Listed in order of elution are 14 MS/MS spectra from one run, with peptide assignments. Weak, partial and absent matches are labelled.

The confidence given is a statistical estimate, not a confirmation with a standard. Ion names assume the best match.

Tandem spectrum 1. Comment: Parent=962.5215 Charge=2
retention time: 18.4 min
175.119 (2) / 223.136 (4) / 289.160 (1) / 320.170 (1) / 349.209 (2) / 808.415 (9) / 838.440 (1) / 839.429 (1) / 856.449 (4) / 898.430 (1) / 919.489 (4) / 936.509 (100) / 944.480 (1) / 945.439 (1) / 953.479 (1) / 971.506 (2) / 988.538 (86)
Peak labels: none made
Sequence: no confident match
Observed mass: 1923.028 Da

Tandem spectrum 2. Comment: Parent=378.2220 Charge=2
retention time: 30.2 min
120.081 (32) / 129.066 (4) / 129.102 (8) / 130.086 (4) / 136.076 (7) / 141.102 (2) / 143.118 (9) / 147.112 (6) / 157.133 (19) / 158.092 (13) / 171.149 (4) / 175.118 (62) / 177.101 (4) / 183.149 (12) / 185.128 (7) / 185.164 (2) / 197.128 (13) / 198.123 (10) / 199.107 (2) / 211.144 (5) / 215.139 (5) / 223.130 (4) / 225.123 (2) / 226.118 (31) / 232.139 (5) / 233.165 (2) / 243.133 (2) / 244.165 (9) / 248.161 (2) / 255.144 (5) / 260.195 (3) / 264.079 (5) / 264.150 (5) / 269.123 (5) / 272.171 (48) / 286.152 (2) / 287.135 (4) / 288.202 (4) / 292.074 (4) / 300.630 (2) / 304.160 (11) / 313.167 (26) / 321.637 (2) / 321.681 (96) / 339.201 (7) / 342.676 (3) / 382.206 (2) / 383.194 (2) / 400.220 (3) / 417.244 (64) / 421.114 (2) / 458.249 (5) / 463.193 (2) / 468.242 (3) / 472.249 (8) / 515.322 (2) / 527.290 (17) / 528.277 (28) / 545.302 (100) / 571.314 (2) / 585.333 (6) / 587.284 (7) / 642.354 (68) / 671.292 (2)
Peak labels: none made
Sequence: no confident match
Observed mass: 754.429 Da

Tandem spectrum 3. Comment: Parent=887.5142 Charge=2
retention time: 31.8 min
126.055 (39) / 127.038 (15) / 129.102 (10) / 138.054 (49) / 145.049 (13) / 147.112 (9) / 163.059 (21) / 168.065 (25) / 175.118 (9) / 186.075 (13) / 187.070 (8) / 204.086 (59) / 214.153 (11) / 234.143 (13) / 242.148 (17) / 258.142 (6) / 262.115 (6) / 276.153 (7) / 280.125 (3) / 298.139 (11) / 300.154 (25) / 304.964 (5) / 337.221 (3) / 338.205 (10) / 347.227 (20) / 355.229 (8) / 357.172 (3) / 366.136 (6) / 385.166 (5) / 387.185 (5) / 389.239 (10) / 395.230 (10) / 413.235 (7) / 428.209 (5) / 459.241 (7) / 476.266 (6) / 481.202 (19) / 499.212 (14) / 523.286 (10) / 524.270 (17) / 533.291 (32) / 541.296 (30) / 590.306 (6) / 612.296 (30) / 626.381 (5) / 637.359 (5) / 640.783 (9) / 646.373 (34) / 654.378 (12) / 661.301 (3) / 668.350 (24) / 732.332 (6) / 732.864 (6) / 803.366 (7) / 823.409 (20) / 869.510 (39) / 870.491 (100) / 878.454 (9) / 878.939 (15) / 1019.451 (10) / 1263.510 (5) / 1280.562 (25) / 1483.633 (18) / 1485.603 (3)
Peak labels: none made
Sequence: unassigned
Observed mass: 1773.014 Da

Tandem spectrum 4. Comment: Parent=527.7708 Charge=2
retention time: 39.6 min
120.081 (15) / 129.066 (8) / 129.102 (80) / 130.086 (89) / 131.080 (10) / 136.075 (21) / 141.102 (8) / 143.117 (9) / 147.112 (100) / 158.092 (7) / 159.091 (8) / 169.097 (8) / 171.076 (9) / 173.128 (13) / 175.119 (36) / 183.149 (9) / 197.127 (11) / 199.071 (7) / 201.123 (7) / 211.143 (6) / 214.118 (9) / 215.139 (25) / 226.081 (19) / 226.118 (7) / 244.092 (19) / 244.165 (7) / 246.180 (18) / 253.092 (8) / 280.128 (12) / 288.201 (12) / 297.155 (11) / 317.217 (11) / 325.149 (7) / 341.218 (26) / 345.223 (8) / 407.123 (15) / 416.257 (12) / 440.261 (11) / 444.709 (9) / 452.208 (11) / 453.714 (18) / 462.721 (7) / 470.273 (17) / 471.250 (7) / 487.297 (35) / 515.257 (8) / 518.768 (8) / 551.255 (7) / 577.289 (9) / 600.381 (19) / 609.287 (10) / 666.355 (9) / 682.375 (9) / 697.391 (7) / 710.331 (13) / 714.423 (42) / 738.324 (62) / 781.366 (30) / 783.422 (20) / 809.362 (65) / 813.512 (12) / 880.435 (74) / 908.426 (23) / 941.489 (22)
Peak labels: none made
Sequence: unassigned
Observed mass: 1053.527 Da

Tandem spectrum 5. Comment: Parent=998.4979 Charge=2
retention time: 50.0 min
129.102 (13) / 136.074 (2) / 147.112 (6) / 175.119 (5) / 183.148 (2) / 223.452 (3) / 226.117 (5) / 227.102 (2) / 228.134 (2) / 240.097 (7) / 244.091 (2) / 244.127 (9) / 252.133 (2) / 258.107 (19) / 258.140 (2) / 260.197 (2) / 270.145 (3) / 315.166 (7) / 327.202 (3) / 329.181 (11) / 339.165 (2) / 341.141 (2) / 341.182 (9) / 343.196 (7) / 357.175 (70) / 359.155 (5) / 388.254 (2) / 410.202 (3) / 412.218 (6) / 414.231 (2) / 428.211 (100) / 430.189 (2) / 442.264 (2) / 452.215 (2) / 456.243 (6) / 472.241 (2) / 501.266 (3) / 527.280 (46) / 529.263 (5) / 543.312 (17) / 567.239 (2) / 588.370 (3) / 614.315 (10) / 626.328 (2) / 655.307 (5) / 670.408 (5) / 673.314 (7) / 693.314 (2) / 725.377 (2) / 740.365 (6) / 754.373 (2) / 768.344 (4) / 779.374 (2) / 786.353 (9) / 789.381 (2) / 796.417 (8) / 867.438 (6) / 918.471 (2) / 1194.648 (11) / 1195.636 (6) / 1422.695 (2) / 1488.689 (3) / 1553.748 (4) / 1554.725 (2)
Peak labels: none made
Sequence: no peptide assigned
Observed mass: 1994.981 Da

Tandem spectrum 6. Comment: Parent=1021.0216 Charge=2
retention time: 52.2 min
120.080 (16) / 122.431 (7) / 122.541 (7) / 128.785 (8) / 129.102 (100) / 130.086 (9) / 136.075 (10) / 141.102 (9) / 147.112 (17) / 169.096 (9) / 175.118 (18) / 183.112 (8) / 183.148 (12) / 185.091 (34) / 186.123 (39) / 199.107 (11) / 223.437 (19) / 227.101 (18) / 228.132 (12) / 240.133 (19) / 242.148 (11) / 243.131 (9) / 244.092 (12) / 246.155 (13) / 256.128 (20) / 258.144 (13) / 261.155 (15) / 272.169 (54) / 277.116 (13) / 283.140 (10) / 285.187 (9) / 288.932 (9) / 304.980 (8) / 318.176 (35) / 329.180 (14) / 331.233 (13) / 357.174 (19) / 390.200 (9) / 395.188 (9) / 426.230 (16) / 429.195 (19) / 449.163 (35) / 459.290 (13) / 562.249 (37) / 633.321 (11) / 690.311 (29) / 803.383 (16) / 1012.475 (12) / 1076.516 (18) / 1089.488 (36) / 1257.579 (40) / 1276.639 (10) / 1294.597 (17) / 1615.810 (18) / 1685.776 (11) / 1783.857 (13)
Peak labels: 261.155 is y2+, 318.176 is y3+, 1076.516 is y10+, 1276.639 is y12+, 1615.810 is y15+, 258.144 is b2+, 426.230 is b4+, 240.133 is b2-H2O+
Sequence: EKPAPELSLSSQDLEVGKN 90%
Mods: none
Observed mass: 2040.029 Da
Order not fixed by the main ion series: E1-K2, P3-A4, P5-L7, S8-L9, S10-V16, K18-N19

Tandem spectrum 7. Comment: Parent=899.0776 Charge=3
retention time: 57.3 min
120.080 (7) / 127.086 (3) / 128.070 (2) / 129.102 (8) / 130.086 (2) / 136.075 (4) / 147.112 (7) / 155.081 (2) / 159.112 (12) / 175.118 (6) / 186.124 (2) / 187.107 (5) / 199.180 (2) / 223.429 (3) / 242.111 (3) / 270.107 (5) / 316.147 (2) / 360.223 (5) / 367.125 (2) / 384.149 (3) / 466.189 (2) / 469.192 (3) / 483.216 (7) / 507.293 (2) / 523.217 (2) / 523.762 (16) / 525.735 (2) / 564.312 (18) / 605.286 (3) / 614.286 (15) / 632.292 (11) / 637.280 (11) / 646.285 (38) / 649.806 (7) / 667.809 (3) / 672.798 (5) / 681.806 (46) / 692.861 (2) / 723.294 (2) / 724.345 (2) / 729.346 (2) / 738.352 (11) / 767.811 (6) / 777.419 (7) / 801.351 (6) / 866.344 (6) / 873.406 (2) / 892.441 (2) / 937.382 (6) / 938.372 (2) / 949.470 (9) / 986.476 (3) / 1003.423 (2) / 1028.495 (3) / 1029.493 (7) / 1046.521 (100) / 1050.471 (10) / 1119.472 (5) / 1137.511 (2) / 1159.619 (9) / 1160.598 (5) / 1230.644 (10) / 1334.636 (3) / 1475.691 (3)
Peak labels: none made
Sequence: no confident match
Observed mass: 2694.211 Da

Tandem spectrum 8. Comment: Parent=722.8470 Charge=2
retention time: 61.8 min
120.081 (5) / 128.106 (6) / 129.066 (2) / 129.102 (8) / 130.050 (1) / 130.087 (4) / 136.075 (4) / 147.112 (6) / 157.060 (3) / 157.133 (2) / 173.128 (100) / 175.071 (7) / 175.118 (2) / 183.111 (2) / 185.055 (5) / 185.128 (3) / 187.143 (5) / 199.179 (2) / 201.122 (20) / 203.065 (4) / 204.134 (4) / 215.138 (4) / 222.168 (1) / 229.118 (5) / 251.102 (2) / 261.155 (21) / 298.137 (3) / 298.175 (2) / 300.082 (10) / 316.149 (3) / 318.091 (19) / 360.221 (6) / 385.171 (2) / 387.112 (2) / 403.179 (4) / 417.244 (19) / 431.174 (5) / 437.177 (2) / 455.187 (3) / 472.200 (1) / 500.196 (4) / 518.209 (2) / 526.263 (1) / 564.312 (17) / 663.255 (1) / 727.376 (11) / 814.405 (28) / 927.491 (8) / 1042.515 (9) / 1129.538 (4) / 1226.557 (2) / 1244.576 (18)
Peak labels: none made
Sequence: no confident match
Observed mass: 1443.679 Da

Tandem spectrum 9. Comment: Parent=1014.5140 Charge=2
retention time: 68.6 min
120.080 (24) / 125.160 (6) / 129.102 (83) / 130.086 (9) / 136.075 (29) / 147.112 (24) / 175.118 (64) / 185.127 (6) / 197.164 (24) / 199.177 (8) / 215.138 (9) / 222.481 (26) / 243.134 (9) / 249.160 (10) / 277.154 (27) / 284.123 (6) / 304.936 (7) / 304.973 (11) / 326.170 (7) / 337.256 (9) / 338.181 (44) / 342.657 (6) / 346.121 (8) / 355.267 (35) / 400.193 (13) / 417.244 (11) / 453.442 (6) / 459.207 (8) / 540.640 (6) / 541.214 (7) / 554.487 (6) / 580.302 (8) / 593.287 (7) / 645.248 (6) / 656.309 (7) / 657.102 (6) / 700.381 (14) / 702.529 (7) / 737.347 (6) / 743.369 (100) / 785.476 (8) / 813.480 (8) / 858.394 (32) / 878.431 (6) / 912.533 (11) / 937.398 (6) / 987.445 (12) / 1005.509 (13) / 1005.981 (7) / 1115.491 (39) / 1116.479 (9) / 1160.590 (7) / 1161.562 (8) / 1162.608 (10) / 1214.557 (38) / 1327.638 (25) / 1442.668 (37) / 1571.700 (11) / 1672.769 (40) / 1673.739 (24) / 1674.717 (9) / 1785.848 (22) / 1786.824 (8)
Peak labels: none made
Sequence: unassigned
Observed mass: 2027.013 Da

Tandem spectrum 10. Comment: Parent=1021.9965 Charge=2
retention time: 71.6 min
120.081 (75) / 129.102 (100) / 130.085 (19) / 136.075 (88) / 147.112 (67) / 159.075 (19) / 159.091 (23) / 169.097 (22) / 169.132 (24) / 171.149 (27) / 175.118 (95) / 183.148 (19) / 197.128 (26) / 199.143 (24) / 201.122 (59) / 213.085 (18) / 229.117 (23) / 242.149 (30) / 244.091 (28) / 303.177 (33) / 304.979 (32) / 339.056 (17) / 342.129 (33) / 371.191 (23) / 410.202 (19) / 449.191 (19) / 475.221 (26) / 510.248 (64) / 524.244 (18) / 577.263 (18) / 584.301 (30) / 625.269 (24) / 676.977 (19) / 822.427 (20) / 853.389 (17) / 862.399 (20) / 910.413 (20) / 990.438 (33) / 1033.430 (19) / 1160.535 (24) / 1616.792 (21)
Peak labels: none made
Sequence: unassigned
Observed mass: 2041.978 Da

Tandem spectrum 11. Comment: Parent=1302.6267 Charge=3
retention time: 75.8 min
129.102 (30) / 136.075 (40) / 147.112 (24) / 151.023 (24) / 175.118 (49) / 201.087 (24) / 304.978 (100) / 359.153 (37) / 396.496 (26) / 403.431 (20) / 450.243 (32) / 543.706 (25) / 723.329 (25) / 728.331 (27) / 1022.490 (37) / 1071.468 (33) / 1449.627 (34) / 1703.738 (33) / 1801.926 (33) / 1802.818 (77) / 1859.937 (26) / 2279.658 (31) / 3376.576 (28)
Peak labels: none made
Sequence: unassigned
Observed mass: 3904.858 Da

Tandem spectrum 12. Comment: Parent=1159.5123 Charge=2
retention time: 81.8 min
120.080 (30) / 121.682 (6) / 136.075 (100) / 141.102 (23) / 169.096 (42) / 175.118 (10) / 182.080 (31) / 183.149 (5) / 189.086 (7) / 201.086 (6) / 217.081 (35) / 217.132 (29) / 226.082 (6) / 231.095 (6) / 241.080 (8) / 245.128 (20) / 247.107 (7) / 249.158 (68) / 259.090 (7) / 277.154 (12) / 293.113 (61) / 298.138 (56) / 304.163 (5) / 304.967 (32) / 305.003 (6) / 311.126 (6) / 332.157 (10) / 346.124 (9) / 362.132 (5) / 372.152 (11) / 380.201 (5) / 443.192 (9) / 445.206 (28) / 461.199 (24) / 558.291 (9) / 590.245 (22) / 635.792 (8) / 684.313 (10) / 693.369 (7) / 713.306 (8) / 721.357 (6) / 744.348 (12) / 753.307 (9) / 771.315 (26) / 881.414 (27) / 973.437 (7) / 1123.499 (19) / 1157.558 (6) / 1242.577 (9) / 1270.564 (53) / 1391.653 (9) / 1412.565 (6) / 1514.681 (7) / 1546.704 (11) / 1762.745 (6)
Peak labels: none made
Sequence: no peptide assigned
Observed mass: 2317.010 Da

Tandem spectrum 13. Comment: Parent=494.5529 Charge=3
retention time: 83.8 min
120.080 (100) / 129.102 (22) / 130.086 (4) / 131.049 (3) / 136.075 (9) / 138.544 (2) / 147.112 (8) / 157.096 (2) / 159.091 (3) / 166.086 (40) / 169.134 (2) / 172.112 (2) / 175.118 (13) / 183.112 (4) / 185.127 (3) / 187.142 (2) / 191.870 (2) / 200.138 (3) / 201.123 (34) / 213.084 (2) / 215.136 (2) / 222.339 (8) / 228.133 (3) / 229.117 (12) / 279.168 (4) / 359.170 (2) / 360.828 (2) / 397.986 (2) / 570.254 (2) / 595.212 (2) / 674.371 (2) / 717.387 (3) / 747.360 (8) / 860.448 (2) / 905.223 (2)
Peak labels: none made
Sequence: no peptide assigned
Observed mass: 1480.637 Da

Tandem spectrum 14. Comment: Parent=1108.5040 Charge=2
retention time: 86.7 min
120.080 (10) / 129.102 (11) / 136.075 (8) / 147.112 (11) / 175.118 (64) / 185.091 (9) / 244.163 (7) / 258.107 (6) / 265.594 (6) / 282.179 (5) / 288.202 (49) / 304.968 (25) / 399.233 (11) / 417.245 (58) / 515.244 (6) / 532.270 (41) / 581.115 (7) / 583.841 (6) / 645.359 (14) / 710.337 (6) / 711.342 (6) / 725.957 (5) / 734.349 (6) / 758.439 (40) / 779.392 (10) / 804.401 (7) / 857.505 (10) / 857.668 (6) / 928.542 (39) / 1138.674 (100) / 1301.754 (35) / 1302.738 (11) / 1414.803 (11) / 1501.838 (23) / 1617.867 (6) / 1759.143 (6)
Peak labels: none made
Sequence: no confident match
Observed mass: 2214.993 Da

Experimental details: Taxonomy: Mus musculus. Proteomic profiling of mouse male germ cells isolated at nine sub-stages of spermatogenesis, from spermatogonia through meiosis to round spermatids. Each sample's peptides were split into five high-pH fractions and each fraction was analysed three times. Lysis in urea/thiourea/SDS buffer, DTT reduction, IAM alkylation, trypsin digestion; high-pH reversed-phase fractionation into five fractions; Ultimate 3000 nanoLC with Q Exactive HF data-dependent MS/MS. The protein sample was treated with trypsin for digestion. Acquisition: HCD on Q Exactive HF.